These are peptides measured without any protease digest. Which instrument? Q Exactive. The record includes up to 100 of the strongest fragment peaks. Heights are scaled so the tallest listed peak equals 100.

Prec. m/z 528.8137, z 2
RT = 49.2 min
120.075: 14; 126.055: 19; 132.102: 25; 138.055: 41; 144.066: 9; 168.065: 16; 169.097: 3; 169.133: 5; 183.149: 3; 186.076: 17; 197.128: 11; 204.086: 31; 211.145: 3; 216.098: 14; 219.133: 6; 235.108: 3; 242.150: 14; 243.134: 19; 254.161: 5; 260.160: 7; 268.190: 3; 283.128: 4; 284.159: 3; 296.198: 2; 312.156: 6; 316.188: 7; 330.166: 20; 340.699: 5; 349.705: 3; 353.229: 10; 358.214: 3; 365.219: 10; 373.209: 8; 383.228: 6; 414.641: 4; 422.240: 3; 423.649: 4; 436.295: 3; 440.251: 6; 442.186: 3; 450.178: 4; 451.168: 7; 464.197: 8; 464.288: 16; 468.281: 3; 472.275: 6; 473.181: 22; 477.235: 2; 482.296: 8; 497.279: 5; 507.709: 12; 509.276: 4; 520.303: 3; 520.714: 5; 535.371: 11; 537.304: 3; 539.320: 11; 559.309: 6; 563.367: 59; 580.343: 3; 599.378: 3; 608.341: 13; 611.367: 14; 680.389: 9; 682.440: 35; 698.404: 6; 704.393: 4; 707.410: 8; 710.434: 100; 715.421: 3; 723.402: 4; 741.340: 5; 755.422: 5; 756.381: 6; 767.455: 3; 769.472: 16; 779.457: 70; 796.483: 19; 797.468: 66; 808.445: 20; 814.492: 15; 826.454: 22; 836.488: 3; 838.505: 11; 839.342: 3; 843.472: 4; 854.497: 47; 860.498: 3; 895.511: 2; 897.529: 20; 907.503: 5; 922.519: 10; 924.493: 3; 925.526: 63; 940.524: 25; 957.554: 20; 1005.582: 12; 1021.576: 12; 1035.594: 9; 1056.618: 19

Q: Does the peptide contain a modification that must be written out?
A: No, nothing to report.

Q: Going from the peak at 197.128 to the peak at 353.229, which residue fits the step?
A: Gap 156.101: arginine (R), residue mass 156.101.

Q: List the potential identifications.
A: VPRPIFSQL
How sure: 99%

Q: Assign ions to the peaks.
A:
  132.10 y1+
  260.16 y2+
  704.39 y6+
  860.50 y7+
  957.55 y8+
  197.13 b2+
  353.23 b3+
  563.37 b5+
  710.43 b6+
  797.47 b7+
  925.53 b8+
  242.15 y2-H2O+
  243.13 y2-NH3+
  330.17 y3-NH3+
  477.24 y4-NH3+
  843.47 y7-NH3+
  422.24 y7-NH3++
  940.52 y8-NH3+
  779.46 b7-H2O+
  169.13 a2+
  535.37 a5+
  682.44 a6+
  769.47 a7+
  897.53 a8+
  520.30 p-NH3++
  1056.62 p+
  183.15 int. PI-CO
  211.15 int. PI
  216.10 int. SQ
  235.11 int. FS
  254.16 int. PR
  358.21 int. PIF
  611.37 int. PRPIF

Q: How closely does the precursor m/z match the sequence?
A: theoretical_mz=528.8137; error=+0.1 ppm.

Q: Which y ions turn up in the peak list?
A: y1, y2, y6, y7 and y8.